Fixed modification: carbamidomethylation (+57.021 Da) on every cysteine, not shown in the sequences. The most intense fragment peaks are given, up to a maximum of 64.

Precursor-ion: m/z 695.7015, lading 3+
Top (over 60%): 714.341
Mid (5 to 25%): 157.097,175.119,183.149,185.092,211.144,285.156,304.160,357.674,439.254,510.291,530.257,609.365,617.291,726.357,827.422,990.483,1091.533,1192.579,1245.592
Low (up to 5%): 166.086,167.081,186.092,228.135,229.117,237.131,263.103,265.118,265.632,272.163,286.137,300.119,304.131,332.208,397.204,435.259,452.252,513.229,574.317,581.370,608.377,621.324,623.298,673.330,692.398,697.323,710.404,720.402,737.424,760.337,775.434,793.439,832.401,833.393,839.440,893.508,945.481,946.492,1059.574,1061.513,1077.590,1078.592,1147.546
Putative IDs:
  GVQPLLDAVTTYLPSPEER: 99%
Error: +1.8 ppm
Intensity explained: 79%
Protein's organism: Mus musculus
Precursor neutral mass: 2084.083 Da
Residues the ladder does not order: G1-V2, P4-L6, D7-V9, P16-E17
Assigned peaks:
y1	175.12
y2	304.16
y4	530.26
y4 2+	265.63
y5	617.29
y6	714.34
y6 2+	357.67
y7	827.42
y8	990.48
y9	1091.53
y10	1192.58
b2	157.10
b3	285.16
b6	608.38
b9	893.51
y4-NH3	513.23
y12-NH3 2+	673.33
b11-H2O	1077.59
internal PS-H2O	167.08
internal PL-CO	183.15
internal PS	185.09
internal PL	211.14
internal VQ	228.14
internal LD	229.12
internal TY	265.12
internal DAV	286.14
internal PLLD	439.25
internal PLLDA	510.29
b11-H2O iso1	1078.59

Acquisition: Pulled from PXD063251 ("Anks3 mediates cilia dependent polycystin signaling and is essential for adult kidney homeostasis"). organism=Mus musculus. The digestion used trypsin. Instrument for these spectra: Q Exactive Plus.